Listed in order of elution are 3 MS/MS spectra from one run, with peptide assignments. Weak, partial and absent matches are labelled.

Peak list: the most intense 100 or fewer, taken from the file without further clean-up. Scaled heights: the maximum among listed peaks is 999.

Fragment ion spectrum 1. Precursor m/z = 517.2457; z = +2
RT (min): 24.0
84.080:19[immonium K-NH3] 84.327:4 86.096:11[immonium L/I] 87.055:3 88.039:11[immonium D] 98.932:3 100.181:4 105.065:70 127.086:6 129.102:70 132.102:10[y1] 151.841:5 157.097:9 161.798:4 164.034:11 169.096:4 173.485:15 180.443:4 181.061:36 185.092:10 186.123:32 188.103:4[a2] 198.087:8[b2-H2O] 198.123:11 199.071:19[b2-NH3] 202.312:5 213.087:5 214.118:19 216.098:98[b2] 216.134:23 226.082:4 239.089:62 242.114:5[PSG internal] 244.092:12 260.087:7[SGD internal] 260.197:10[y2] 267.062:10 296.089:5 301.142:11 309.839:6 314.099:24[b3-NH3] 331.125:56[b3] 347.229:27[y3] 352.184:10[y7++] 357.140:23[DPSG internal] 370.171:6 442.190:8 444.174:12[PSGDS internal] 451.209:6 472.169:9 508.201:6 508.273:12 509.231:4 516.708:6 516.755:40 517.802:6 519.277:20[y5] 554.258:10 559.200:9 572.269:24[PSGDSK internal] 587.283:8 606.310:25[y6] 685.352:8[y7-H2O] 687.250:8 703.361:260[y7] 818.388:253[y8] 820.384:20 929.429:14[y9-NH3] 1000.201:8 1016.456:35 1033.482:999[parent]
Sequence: SQDPSGDSKL (near certain, 99%)
Observed mass: 1032.477 Da

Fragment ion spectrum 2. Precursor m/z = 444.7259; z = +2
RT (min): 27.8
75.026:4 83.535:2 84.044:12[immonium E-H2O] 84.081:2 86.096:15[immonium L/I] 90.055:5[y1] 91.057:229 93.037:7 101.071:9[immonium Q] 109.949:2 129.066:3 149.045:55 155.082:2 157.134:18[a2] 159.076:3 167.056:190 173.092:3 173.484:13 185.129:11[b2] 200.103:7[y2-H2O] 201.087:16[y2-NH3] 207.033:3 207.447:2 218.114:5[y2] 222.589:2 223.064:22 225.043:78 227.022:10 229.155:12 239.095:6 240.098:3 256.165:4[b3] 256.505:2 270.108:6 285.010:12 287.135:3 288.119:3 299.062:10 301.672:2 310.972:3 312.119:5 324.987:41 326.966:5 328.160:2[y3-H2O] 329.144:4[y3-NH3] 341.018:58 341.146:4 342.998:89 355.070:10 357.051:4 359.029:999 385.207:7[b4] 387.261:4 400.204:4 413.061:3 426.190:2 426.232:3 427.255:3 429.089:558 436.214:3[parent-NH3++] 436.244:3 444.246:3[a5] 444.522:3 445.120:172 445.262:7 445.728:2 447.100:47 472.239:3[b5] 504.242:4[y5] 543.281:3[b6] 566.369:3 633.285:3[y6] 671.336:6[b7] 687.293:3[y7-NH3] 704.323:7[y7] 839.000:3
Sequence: ALAESAQQA (toss-up, 60%)
Observed mass: 887.437 Da

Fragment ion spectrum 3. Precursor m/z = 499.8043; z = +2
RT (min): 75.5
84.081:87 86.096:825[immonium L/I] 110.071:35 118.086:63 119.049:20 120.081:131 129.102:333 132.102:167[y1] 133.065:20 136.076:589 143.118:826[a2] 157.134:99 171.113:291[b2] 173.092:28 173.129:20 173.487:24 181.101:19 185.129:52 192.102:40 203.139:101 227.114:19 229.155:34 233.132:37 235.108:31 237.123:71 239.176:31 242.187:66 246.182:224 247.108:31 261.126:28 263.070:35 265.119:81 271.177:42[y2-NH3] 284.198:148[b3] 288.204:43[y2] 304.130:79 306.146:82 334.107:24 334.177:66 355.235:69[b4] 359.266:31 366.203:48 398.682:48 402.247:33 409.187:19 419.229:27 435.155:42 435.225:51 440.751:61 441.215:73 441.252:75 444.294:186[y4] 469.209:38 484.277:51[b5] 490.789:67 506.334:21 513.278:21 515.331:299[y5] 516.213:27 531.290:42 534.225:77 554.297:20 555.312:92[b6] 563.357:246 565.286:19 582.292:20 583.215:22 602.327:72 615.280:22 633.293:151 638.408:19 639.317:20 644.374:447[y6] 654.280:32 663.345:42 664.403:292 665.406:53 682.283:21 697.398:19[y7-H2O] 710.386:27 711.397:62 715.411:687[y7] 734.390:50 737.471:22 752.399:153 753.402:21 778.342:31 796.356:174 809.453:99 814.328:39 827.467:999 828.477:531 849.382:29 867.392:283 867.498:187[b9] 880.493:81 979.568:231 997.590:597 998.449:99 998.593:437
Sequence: GLLAEAGVRL (near certain, 99%)
Observed mass: 997.594 Da
Likely also present: GIYTGFIKV, 2+, precursor 499.29. Ions: y1 118.09, y2 246.18, b3 334.18, y3 359.27, b4 435.23, y4 506.33, y5 563.36, b6 639.32, y6 664.40, b7 752.40, y7 827.47, b8 880.49

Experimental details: This one is from Homo sapiens. Sample conditions: run type: fraction series; strain: SK-N-MC expressing HLA-A*02:01; material: cells; health: Ewing sarcoma; treatment: untreated; extract: HLA class I peptides (bb7.2 immunoprecipitation); fraction: 8. Undigested sample; no protease applied. Data were collected on Orbitrap Fusion.